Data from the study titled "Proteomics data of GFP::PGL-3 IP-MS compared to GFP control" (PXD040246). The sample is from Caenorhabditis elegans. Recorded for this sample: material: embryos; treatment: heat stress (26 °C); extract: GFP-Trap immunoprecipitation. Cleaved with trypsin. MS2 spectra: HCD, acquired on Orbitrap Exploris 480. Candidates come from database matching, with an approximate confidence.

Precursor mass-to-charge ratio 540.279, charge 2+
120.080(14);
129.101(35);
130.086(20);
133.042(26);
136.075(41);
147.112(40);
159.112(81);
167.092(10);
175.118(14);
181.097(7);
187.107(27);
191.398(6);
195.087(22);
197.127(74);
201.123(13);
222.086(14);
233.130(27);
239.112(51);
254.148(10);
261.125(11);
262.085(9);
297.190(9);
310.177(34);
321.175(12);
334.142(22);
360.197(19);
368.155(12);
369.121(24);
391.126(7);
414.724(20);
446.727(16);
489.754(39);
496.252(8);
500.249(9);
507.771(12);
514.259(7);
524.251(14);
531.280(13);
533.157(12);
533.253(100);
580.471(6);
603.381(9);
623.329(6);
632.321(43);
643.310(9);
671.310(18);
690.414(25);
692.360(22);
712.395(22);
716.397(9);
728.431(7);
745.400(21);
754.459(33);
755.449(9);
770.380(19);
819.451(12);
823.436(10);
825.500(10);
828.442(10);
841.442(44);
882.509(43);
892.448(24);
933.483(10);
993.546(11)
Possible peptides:
1. THEGVFVYK | near certain
Mods: none | Monoisotopic mass: 1078.5447 Da | Share of listed intensity explained: 29% | Bond coverage: 6 of 8 | Observed mass: 1078.543 Da | Residues the ladder does not order: G4-F6
Matched peaks: 147.11 y1, 310.18 y2, 712.40 y6, 841.44 y7, 489.75 y8++, 239.11 b2, 368.16 b3, 671.31 b6, 770.38 b7, 129.10 y1-H2O, 130.09 y1-NH3, 823.44 y7-H2O, 120.08 immonium F, 136.08 immonium Y